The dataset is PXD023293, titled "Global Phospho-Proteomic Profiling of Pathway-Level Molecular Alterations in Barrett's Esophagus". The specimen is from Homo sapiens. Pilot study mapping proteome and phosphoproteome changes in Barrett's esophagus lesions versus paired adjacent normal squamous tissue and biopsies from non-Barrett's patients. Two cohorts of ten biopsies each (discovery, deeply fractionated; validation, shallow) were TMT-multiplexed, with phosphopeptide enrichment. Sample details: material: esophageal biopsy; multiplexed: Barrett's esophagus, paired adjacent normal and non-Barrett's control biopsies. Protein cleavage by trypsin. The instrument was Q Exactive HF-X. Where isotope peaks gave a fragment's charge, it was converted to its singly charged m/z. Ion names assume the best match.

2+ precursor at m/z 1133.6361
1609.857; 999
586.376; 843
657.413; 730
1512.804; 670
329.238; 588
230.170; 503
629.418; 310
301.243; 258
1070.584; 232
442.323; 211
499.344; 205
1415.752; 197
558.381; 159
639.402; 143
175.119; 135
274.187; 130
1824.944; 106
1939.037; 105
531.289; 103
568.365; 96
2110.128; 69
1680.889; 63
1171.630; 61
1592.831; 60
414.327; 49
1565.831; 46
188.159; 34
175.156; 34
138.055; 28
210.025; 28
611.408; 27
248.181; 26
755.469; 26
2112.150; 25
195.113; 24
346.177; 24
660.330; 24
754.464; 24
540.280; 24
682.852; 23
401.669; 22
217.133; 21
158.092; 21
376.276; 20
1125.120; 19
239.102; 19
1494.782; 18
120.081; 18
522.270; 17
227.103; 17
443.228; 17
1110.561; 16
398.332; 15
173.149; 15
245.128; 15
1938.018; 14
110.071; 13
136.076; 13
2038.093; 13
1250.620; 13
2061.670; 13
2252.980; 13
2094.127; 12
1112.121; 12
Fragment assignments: 175.119: y1, 274.187: y2, 531.289: y4, 660.330: y5, 1070.584: y9, 1171.630: y10, 1415.752: y12, 1512.804: y13, 1609.857: y14, 1680.889: y15, 1824.944: y17, 1938.018: y18, 329.238: b1, 442.323: b2, 499.344: b3, 586.376: b4, 657.413: b5, 754.464: b6, 158.092: y1-NH3, 1494.782: y13-H2O, 1592.831: y14-NH3, 568.365: b4-H2O, 639.402: b5-H2O, 301.243: a1, 414.327: a2, 558.381: a4, 629.418: a5, 1125.120: precursor-NH3²⁺, 195.113: internal-PP, 217.133: internal-PF-CO, 245.128: internal-PF, 346.177: internal-PFT, 443.228: internal-PPFT, 540.280: internal-PPPFT, 120.081: immonium F, 230.170: tag ion
Shortlist:
#1 [+229.1629]-VLGSAPPPFTPSLLEQEVR 0.99
PTMs: a TMT 6/10/11-plex tag on the N-terminus | Elemental formula: C101[13C]4H169N24[15N]O30 | Mass error: +0.2 ppm | Bond coverage: 13 of 18 | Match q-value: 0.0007 | Species: Homo sapiens | Precursor neutral mass: 2265.258 Da | Order not fixed by the main ion series: P8-F9, P11-L14, Q16-E17